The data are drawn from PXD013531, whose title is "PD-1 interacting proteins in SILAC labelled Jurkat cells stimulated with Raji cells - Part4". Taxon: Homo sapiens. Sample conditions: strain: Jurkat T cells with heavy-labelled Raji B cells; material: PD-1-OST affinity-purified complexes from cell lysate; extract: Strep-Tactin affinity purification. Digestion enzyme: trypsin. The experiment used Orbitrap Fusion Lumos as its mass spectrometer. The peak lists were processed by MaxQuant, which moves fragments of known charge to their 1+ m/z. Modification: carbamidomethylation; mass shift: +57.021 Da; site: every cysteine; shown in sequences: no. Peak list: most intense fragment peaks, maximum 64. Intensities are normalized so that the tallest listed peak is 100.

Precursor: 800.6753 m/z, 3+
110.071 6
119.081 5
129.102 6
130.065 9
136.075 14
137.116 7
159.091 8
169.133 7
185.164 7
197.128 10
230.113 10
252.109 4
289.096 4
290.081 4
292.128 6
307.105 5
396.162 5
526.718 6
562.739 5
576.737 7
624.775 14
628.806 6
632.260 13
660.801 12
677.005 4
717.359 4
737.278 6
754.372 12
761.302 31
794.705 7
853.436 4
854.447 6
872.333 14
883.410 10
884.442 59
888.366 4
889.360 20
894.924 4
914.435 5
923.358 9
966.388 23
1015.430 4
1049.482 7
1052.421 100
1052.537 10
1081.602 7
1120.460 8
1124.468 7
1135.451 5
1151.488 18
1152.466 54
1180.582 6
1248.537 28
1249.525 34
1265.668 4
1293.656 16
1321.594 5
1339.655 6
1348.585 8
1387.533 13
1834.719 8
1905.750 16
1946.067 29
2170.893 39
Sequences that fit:
  TQSGNHPEDWPVYQEGCMEK[Label:13C(6)15N(2)] (prob. 0.90)
Mods: a heavy SILAC label on K20
Formula: C95[13C]6H146N26[15N]2O36S2
Backbone bonds with an ion: 8 of 19
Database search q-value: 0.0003
Protein: CD82 antigen (CD82, P27701)
Protein positions: 200-219
Species: Homo sapiens
Order not fixed by the main ion series: T1-Q2, S3-D9, G16-K20
Peak labels: y5 (632.260); y6 (761.302); y7 (889.360); y8 (1052.421); y8^2+ (526.718); y9 (1151.488); y10 (1248.537); y10^2+ (624.775); y18 (2170.893); b2 (230.113); b9 (966.388); b10 (1152.466); b10^2+ (576.737); b11 (1249.525); b12 (1348.585); y1-H2O (137.116); y7-NH3 (872.333); a10 (1124.468); int. PV-CO (169.133); int. PV (197.128); int. NH (252.109); int. YQ (292.128); int. SGNH (396.162); Imm-H (110.071); Imm-Y (136.075); Imm-W (159.091)